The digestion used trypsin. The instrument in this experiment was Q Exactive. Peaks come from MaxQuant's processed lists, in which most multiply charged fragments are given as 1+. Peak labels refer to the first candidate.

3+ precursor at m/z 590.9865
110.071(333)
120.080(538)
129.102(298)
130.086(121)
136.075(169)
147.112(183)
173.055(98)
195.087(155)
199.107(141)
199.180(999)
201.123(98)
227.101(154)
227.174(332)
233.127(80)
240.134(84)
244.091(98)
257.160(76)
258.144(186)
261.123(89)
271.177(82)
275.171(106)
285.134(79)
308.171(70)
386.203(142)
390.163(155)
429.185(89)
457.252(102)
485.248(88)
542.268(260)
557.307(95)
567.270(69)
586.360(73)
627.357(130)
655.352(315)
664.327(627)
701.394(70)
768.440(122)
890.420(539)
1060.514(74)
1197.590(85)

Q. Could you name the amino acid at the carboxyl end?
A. Lysine (K).

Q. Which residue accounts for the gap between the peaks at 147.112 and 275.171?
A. Observed 128.059, residue mass 128.059, matched to glutamine (Q).

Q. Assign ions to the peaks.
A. y1 +K at 147.112 | y2 +Q at 275.171 | y4 +YE at 567.270 | y5 +P at 664.327 | y7 +PE at 890.420 | y9 +GI at 1060.514 | y10 +H at 1197.590 | b2 +LL at 227.174 | b7 at 768.440 | y1-H2O at 129.102 | y1-NH3 at 130.086 | y2-H2O at 257.160 | y2-NH3 at 258.144 | y3-H2O at 386.203 | a2 at 199.180 | internal-HG at 195.087 | internal-PE-CO at 199.107 | internal-LS at 201.123 | internal-PE at 227.101 | internal-PY-CO at 233.127 | internal-PY at 261.123 | internal-FH at 285.134 | internal-HGI at 308.171 | internal-EPY at 390.163 | internal-SFHG at 429.185 | internal-LSFH at 485.248 | imm(H) at 110.071 | imm(F) at 120.080 | imm(Y) at 136.075

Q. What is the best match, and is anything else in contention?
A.
1) LLLSFHGIPEPYEQK (almost certain, 99%)

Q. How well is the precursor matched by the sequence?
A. Theoretical m/z = 590.9857, thus error = +1.4 ppm.

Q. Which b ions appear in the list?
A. b2 and b7.

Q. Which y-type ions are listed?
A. y1, y2, y4, y5, y7, y9 and y10.